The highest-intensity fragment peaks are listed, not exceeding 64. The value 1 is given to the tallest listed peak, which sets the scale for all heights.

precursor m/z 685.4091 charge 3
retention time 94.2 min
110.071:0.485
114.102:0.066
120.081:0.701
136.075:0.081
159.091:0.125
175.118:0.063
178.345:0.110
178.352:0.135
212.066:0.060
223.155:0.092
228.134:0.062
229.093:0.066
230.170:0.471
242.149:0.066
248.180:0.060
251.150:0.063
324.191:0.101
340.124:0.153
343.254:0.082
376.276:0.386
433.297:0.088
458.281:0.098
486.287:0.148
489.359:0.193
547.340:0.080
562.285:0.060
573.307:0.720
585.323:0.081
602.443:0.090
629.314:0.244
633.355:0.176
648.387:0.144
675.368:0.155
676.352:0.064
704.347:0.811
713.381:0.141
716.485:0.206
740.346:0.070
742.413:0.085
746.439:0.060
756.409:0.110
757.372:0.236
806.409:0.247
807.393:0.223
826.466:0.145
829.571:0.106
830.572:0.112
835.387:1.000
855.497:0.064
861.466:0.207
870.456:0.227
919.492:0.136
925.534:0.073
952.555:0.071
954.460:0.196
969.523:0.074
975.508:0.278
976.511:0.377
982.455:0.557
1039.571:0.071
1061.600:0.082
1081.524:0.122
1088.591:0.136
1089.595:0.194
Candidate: [+229.1629]-AGQFLDNLHINLLK[+229.1629] (50%); [+229.1629]-AGQFLDNIHINLLK[+229.1629] (50%)
Annotated peaks (first sequence): [(110.071, "immonium H"), (120.081, "immonium F"), (230.170, "tag ion"), (376.276, "y1"), (486.287, "b3"), (489.359, "y2"), (602.443, "y3"), (633.355, "b4"), (716.485, "y4"), (746.439, "b5"), (829.571, "y5"), (830.572, "y5 iso1"), (861.466, "b6"), (975.508, "b7"), (1088.591, "b8")]

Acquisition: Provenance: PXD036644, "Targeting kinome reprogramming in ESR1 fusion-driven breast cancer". Organisms in this study: Homo sapiens and Mus musculus. Conditions of this sample: material: patient-derived xenograft tumor; clinical group: ER-positive breast cancer; fraction: 04. The protease used was trypsin. The mass spectrometer used was LTQ Orbitrap, with HCD as the fragmentation method.